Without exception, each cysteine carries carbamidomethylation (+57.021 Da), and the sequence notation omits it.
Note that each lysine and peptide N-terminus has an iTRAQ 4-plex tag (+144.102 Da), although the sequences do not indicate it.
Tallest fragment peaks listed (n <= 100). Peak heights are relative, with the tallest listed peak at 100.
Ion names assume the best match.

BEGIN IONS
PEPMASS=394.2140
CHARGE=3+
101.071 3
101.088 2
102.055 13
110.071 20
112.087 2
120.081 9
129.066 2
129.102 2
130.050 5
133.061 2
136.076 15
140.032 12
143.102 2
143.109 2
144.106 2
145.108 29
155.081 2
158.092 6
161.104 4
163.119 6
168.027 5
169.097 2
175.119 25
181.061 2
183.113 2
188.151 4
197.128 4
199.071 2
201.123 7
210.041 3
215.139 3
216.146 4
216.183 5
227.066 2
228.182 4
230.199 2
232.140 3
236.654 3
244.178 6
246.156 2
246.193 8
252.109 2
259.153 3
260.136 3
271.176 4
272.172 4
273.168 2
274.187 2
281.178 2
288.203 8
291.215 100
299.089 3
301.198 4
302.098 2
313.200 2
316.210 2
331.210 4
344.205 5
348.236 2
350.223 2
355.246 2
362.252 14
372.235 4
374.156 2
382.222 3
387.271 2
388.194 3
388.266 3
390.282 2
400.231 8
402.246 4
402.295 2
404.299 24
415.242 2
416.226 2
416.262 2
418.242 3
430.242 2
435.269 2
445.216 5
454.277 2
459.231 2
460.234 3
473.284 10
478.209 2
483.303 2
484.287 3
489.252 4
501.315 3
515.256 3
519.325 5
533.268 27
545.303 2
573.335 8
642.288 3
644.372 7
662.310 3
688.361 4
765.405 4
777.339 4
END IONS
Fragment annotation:
imm(E): 102.055
cleaved tag: 145.108
a1: 216.183
b1: 244.178
y1-NH3: 274.187
y1: 291.215
b2-H2O: 313.200
b2: 331.210
y2-NH3: 387.271
b3-H2O: 400.231
y2: 404.299
b3: 418.242
y3-H2O: 501.315
b4-H2O: 515.256
y3: 519.325
b4: 533.268
b5: 662.310
b6: 777.339
Match: VSSDEDLK
Chance of being right: 99%
Modified residues: only the fixed ones | Chemical formula: C44[13C]6H85N11[15N]2O19 | Monoisotopic mass: 1179.6227 Da | Share of listed intensity explained: 42% | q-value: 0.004 | Source protein: Sorting nexin-5 (Snx5, Q9D8U8) | Precursor neutral mass: 1179.620 Da | Residues the ladder does not order: none

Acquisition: The sample is from Mus musculus. Digestion enzyme: trypsin. The peptides were measured on Q Exactive.